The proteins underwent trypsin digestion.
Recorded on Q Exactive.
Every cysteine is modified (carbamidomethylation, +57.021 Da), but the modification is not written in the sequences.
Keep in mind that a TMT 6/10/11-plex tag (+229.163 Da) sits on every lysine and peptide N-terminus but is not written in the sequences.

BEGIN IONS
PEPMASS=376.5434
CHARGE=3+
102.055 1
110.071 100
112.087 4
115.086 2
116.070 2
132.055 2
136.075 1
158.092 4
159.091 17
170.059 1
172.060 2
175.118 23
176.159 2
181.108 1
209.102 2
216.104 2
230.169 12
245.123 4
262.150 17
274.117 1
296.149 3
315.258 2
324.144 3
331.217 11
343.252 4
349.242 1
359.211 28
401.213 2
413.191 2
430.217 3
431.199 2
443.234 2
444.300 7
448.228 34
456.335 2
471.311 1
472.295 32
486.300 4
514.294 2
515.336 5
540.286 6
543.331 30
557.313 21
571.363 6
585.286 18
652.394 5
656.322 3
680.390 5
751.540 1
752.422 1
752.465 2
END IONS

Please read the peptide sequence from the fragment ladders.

From precursor m/z 376.5434 and charge 3+, the neutral mass comes to 1126.608 Da.

We read the y series from the C-terminus, starting from water plus a proton (19.018):
y1 175.118: +156.100 = R
y2 262.150: +87.032 = S
y3 448.228: +186.078 = W
y4 585.286: +137.058 = H
y5 656.322: +71.036 = A
Gap from the last y ion to MH+: 471.29 = a gap that could be E + L/I, after taking off the terminal +229.16

The b series is read from the N-terminus and starts from a proton (1.007):
b1 359.211: +358.204 = E with the terminal +229.16
b2 472.295: +113.084 = L/I
b3 543.331: +71.036 = A
b4 680.390: +137.059 = H
Final b -> MH+ less water: 429.22 = a stretch of undetermined residues

We match the spectrum to ELAHWSR, calculated mass 1126.609 Da. The masses do not tell L from I, so that choice is not read from the ladders.

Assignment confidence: firm, 99%
Explained peaks: imm. E = 102.055; imm. H = 110.071; imm. R-NH3 = 112.087; y1-NH3 = 158.092; imm. W = 159.091; y1 = 175.118; internal AH-CO = 181.108; internal AH = 209.102; y3-NH3^2 = 216.104; whole tag = 230.169; y2-NH3 = 245.123; y2 = 262.150; internal WS = 274.117; internal HW-CO = 296.149; internal HW = 324.144; a1 = 331.217; b1 = 359.211; y3-H2O = 430.217; y3-NH3 = 431.199; a2 = 444.300; y3 = 448.228; b2 = 472.295; a3 = 515.336; b3 = 543.331; y4 = 585.286; a4 = 652.394; y5 = 656.322; b4 = 680.390